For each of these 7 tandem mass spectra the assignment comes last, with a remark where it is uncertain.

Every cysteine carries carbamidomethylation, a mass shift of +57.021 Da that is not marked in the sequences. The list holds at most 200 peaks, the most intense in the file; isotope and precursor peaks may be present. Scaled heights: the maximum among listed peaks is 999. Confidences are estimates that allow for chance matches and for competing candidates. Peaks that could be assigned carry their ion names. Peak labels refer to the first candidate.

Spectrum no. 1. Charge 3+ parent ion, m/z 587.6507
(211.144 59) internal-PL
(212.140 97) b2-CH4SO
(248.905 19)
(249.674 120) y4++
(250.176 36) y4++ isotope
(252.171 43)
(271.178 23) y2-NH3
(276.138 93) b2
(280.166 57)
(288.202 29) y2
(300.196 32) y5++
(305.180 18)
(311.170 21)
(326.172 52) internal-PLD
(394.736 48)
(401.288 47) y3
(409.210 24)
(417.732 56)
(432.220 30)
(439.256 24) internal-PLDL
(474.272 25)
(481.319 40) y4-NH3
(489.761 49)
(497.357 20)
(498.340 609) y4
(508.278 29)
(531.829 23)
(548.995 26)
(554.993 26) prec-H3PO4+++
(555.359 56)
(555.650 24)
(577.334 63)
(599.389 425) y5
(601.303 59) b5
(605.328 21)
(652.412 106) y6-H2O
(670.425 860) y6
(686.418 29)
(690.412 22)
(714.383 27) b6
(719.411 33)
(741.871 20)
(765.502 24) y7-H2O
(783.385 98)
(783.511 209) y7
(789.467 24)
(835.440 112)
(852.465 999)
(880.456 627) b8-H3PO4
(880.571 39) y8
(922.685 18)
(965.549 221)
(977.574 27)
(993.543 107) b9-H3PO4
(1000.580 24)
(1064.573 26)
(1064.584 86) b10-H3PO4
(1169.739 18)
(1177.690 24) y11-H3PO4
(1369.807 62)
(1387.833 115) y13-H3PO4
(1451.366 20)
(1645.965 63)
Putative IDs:
1. KM[Oxidation]PLDLS[Phospho]PLATPIIR, probability 0.99
PTMs: oxidation on M2 and phosphorylation on S7 | Precursor error: -0.3 ppm | Share of listed intensity explained: 62% | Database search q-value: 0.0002

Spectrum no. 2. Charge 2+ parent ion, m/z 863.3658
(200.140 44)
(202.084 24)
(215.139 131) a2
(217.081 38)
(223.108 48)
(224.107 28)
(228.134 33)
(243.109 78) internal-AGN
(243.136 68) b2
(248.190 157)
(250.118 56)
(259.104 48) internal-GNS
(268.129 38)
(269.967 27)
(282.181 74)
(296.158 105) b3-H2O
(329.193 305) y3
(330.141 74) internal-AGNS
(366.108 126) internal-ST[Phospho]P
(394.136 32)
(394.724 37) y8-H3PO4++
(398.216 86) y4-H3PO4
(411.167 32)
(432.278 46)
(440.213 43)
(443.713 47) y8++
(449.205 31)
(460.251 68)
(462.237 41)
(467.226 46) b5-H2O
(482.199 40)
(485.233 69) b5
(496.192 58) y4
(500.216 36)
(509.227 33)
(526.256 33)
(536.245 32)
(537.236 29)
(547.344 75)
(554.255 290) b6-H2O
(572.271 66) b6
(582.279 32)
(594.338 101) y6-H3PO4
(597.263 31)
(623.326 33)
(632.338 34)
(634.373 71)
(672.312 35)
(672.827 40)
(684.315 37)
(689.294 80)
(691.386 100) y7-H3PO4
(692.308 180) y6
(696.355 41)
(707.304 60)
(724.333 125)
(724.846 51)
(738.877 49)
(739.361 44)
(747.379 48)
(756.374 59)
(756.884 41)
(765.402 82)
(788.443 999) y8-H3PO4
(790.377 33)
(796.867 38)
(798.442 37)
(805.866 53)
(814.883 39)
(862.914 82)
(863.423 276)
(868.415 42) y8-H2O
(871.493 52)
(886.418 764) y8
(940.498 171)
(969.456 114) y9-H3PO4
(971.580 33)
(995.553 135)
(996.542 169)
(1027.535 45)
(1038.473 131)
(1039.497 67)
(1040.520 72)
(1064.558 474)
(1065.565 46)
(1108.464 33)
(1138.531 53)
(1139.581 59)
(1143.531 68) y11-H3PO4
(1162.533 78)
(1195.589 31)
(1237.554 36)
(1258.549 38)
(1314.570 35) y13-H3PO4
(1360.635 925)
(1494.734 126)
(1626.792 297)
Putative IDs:
1. ELAGNSST[Phospho]PPPVS[Phospho]PGR, probability 0.70
2. ELAGNS[Phospho]STPPPVS[Phospho]PGR, probability 0.25
3. ELAGNSS[Phospho]TPPPVS[Phospho]PGR, probability 0.05
Localization is not certain.

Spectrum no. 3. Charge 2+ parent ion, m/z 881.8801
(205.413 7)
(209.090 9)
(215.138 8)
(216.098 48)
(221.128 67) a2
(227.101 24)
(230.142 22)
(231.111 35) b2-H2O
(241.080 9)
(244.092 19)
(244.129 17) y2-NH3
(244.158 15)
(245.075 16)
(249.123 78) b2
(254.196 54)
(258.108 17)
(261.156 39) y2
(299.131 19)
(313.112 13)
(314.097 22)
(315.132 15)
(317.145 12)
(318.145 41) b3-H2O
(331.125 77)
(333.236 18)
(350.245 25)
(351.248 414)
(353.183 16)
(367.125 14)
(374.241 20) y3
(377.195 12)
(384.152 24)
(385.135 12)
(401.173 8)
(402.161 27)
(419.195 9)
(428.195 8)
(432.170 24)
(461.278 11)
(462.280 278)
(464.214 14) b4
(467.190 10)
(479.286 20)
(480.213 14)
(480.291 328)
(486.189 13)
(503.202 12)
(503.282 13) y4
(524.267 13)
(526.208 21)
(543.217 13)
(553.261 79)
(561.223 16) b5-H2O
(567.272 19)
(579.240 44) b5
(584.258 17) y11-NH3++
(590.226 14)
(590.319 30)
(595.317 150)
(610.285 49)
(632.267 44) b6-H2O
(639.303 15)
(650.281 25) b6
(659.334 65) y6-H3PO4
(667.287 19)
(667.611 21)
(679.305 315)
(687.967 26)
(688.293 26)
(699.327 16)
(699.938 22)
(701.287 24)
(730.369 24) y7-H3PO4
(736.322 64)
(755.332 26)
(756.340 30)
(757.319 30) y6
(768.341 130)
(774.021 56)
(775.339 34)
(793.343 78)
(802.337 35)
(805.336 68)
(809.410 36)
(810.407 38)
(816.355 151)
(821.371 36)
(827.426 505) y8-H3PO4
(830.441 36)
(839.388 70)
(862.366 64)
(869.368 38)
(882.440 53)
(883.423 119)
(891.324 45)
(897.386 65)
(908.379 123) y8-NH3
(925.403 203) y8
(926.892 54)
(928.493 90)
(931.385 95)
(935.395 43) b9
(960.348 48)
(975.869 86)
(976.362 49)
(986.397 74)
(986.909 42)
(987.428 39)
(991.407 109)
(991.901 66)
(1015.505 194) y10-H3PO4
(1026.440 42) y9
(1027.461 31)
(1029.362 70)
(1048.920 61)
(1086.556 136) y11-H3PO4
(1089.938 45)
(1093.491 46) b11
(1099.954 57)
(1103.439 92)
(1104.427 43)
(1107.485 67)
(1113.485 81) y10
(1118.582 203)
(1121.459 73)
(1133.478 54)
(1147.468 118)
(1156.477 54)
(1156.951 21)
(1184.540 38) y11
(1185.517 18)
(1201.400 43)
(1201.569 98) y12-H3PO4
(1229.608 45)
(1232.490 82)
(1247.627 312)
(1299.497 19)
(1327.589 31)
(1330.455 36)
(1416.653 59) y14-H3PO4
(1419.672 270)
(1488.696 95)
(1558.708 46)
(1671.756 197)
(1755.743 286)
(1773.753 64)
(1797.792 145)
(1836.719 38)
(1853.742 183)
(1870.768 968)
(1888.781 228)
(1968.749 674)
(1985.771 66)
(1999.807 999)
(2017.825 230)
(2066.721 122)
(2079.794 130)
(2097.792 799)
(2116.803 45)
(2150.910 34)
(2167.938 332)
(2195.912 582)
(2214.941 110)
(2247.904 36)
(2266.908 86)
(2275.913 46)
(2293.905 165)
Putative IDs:
1. FTSQDASTPASS[Phospho]ELNK, probability 0.60
2. FTSQDASTPAS[Phospho]SELNK, probability 0.30
Localization is not certain.

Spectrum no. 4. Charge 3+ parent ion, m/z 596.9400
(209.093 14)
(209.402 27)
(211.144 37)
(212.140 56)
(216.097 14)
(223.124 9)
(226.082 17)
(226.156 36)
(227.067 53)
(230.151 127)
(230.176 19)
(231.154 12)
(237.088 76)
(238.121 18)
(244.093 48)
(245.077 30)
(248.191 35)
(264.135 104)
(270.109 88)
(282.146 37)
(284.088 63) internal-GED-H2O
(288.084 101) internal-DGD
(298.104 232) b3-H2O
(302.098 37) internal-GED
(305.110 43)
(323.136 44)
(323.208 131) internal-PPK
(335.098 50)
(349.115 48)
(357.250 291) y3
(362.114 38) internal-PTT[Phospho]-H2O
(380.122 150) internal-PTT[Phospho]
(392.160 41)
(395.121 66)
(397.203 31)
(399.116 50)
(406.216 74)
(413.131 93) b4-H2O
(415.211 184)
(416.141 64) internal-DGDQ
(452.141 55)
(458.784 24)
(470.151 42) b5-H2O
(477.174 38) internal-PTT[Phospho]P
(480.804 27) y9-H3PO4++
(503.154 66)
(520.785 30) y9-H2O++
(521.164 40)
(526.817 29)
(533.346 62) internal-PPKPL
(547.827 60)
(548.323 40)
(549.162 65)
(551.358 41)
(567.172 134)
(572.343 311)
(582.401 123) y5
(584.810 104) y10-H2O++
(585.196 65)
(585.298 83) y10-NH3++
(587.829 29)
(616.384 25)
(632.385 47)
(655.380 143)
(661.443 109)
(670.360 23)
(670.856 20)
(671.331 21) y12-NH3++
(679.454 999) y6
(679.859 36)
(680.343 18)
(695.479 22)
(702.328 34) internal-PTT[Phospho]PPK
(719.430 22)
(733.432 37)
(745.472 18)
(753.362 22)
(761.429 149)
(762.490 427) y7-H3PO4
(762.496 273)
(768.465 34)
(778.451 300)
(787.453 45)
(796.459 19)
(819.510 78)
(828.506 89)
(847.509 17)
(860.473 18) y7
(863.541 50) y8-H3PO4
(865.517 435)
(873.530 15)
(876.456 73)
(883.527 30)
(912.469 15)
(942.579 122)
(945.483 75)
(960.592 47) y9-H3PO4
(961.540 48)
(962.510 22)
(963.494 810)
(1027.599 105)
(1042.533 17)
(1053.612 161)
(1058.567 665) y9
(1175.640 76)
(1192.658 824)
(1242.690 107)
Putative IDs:
1. EGEDGDQPTT[Phospho]PPKPLK, probability 0.90
PTMs: phosphorylation on T10 | Precursor error: +0.2 ppm | Share of listed intensity explained: 36% | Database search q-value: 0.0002

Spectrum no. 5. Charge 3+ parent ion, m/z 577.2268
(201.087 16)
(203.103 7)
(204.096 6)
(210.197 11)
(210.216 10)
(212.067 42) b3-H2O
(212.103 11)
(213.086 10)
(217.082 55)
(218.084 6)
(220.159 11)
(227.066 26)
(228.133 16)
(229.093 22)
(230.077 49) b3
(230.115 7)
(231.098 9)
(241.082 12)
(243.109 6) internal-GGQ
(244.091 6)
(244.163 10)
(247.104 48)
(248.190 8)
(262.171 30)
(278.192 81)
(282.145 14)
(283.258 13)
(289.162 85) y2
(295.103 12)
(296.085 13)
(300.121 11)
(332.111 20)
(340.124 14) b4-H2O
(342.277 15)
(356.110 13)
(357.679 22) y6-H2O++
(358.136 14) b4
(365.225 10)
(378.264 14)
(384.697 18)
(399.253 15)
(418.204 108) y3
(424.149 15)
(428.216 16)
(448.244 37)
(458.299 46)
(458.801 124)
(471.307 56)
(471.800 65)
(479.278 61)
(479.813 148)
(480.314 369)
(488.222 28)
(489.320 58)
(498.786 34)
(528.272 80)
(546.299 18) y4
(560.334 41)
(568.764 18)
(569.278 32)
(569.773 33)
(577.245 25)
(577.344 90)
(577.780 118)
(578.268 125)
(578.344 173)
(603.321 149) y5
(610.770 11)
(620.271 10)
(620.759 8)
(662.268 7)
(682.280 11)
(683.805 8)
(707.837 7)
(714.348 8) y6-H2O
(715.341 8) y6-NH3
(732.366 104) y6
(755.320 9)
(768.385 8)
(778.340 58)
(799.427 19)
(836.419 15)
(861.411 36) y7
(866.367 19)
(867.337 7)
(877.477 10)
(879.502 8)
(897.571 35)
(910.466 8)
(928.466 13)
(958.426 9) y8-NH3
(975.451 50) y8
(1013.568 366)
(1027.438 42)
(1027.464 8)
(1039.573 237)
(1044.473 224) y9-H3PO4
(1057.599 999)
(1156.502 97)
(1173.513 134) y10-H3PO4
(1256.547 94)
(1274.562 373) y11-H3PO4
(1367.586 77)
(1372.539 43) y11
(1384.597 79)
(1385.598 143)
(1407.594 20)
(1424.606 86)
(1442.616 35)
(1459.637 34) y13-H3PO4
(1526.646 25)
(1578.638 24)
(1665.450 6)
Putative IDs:
1. DGGQTES[Phospho]NEEGKENR, probability 0.95
2. DGGQT[Phospho]ESNEEGKENR, probability 0.05
Localization is not certain.
PTMs: phosphorylation on S7 | Precursor error: -0.1 ppm | Share of listed intensity explained: 23%

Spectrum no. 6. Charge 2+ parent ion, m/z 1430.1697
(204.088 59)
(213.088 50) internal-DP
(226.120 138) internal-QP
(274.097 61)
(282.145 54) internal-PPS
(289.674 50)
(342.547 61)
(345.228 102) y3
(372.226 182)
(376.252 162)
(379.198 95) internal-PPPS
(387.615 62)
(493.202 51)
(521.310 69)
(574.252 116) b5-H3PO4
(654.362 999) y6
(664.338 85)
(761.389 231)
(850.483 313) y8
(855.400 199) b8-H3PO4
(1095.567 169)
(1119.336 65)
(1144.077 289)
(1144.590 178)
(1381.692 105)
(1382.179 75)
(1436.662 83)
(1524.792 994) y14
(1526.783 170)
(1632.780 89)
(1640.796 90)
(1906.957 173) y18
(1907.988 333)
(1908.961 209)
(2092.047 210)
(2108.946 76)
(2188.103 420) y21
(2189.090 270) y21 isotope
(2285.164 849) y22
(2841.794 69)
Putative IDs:
1. T[Phospho]YETPPPSPGLDPTFSNQPVPPDAVR, probability 0.75
2. TYET[Phospho]PPPSPGLDPTFSNQPVPPDAVR, probability 0.10
Localization is not certain.

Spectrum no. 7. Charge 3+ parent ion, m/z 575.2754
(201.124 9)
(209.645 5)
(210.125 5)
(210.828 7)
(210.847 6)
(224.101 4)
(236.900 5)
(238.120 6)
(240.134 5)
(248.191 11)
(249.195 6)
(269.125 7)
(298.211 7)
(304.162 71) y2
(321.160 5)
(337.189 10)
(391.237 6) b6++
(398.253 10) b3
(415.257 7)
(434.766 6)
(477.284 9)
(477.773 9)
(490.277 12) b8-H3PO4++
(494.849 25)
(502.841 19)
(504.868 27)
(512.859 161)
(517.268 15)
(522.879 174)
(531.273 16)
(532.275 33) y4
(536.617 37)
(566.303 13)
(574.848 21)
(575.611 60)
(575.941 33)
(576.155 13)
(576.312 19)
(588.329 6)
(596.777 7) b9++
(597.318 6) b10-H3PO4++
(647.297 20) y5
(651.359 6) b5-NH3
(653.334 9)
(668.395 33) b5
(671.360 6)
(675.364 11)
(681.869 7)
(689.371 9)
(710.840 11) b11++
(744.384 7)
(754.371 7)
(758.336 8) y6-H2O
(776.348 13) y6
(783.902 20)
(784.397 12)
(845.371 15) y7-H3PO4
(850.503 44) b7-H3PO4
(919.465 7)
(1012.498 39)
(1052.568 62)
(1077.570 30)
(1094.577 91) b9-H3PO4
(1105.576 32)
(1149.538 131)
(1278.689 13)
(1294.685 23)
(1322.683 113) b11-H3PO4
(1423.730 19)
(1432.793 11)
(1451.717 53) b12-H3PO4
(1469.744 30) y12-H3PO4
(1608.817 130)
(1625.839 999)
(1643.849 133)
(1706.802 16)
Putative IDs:
1. RLQNRIS[Phospho]EDVEER, probability 0.99
PTMs: phosphorylation on S7 | Precursor error: -0.4 ppm | Share of listed intensity explained: 19% | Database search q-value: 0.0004

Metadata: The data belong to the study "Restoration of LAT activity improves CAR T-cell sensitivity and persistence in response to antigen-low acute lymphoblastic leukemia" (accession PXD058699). Species: Homo sapiens. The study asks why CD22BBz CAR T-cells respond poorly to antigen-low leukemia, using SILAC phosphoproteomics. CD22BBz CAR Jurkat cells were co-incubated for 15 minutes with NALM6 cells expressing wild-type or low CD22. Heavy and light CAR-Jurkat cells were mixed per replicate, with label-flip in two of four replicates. Enzyme used for proteolysis: trypsin. Which instrument? Q Exactive HF-X. Fragments with a clear isotope pattern were recalculated as singly charged ions.